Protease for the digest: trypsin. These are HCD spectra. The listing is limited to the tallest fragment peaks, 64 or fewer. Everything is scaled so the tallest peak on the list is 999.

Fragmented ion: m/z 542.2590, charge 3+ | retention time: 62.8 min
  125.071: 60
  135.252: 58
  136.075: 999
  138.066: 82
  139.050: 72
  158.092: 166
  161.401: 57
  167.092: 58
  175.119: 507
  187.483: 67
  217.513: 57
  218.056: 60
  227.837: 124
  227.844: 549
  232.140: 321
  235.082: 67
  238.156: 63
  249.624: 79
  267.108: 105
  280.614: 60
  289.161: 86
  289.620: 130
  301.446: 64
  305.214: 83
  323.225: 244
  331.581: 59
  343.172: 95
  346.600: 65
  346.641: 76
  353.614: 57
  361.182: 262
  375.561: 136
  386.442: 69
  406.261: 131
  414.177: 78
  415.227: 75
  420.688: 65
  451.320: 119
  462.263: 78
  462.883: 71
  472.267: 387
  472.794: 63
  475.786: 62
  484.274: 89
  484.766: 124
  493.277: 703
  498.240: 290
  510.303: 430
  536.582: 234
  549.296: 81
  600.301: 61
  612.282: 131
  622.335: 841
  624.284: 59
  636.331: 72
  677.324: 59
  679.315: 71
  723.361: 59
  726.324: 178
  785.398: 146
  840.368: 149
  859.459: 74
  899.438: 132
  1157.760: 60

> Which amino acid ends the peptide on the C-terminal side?
R, that is, arginine.

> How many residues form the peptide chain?
Its length is 11 residues.

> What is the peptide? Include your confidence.
[TMTpro]-TTDYNNNHEGR
ID confidence: 0.99

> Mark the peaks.
136.075 [imm(Y)]; 622.335 [b3]; 175.119 [y1]; 232.140 [y2]; 498.240 [y4]; 361.182 [y3]; 536.582 [p-NH3+++]; 726.324 [y6]; 158.092 [y1-NH3]; 840.368 [y7]; 785.398 [b4]; 899.438 [b5]; 406.261 [b1]; 612.282 [y5]; 267.108 [int. HE]; 343.172 [y3-H2O]; 305.214 [whole tag]; 249.624 [y4++]; 420.688 [y7++]; 624.284 [b8-NH3++]

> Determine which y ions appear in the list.
y1, y2, y3, y4, y5, y6 and y7.